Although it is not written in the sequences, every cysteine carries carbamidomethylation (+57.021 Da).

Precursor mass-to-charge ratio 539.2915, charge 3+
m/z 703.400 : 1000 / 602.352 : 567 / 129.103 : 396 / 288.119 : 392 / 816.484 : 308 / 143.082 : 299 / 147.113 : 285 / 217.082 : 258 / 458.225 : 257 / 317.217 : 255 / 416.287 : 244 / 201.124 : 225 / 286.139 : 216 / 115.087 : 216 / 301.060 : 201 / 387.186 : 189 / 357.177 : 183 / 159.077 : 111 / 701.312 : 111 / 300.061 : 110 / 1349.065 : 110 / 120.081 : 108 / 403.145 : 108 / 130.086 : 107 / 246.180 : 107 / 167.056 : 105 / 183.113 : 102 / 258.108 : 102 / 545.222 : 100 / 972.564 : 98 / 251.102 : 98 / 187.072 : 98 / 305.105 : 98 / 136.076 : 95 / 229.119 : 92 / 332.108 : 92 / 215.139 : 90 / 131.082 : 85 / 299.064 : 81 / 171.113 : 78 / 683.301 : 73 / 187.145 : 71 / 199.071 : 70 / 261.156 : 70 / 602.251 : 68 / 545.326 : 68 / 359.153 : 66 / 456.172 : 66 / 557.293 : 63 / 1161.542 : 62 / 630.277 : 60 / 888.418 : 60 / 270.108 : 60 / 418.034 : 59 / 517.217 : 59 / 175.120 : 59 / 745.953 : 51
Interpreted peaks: {"a2": 115.087, "y1-H2O": 129.103, "y1-NH3": 130.086, "TG-CO internal": 131.082, "b2": 143.082, "y1": 147.113, "TG internal": 159.077, "AV internal": 171.113, "AD internal": 187.072, "IT-CO internal": 187.145, "DT-H2O internal": 199.071, "EV-CO internal": 201.124, "IT internal": 215.139, "DT internal": 217.082, "EV internal": 229.119, "y2": 246.180, "b3": 258.108, "ADT-H2O internal": 270.108, "DAV internal": 286.139, "ADT internal": 288.119, "y3": 317.217, "DTD internal": 332.108, "GEVA internal": 357.177, "b4": 359.153, "TDAV internal": 387.186, "ADTD internal": 403.145, "y4": 416.287, "b5-H2O": 456.172, "b6": 545.222, "y5": 545.326, "y6": 602.352, "b8-H2O": 683.301, "b8": 701.312, "y7": 703.400, "y8": 816.484, "y10": 972.564}
Suggested sequence: AADTDAVGVITGEVAVK, 99%
Chemical formula: C69H118N18O26
Mass error: +3.8 ppm
Bonds covered: 14 of 16
Source protein: EDE1 protein (SMACR_08160, A0A8S8ZCT8)
Precursor neutral mass: 1614.853 Da
Order not fixed by the main ion series: D5-A6

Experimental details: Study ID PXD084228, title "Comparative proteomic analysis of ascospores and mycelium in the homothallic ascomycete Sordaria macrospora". Species sampled: Sordaria macrospora. Sample details: genotype: wild type; medium: SWG medium. Digested with trypsin. Tandem mass spectra were obtained on Q Exactive HF by means of HCD fragmentation.